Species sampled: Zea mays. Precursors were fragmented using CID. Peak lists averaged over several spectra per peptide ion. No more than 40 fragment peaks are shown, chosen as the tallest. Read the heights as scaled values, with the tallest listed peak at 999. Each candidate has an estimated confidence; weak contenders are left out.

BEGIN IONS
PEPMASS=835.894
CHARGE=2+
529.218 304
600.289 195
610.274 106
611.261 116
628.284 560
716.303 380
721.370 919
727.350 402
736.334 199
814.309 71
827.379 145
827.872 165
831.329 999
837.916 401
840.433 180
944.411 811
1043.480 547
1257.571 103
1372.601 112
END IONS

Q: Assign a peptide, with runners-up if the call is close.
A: AQVDDVVIN[Deamidated]GSMEHR, 99%

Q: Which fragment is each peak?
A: 716.30 y6 | 831.33 y7 | 944.41 y8 | 1043.48 y9 | 1257.57 y11 | 1372.60 y12 | 736.33 y13++ | 529.22 b5 | 628.28 b6 | 727.35 b7 | 840.43 b8 | 814.31 y7-NH3 | 610.27 b6-H2O | 611.26 b6-NH3 | 600.29 a6